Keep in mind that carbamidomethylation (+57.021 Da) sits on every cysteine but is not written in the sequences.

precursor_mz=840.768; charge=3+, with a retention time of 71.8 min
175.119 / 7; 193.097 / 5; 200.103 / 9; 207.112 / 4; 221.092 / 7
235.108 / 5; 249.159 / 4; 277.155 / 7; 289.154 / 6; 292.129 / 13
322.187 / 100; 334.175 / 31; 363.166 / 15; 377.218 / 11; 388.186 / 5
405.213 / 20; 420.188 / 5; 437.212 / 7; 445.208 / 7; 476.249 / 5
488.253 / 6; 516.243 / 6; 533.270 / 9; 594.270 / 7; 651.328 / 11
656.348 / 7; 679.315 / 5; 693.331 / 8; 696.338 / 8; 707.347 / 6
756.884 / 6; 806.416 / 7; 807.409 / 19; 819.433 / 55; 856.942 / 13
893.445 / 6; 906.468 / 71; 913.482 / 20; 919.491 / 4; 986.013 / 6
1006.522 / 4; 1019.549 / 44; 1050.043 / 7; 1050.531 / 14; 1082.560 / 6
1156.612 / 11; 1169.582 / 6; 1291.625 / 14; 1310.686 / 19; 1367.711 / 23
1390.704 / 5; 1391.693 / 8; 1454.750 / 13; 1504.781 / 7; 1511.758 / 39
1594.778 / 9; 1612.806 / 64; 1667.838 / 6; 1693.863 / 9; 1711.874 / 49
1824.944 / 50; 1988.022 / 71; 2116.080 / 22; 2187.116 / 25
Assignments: 175.119 (y1) | 322.187 (y2) | 437.212 (y3) | 819.433 (y7) | 906.468 (y8) | 1019.549 (y9) | 1156.612 (y10) | 1310.686 (y12) | 1367.711 (y13) | 1454.750 (y14) | 1511.758 (y15) | 1612.806 (y16) | 1711.874 (y17) | 1824.944 (y18) | 1988.022 (y19) | 2116.080 (y20) | 2187.116 (y21) | 334.175 (b3) | 405.213 (b4) | 533.270 (b5) | 696.338 (b6) | 420.188 (y3-NH3) | 1693.863 (y17-H2O) | 516.243 (b5-NH3) | 679.315 (b6-NH3) | 377.218 (a4) | 193.097 (int GY-CO) | 200.103 (int AQ) | 207.112 (int YA-CO) | 221.092 (int GY) | 235.108 (int YA) | 249.159 (int YL-CO) | 277.155 (int YL) | 292.129 (int QY) | 363.166 (int YAQ) | 476.249 (int AQYL)
Candidate: LGYAQYLVTGSGPGHLSPATIDFR (very high)
Modifications: none | Chemical formula: C115H174N30O34 | Calculated monoisotopic mass: 2519.2809 Da | Matched intensity: 79% | Residues the ladder does not order: L1-Y3, P13-G14, P18-I21

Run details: The sample originates from Sordaria macrospora. Sample details: strain: R19027 (wild type); genotype: wild type; genome: PRJNA391581; material: mycelium; time: 7 days; medium: BMM liquid medium; method: trypsin digestion, pH 8. Proteins were subjected to digestion with trypsin.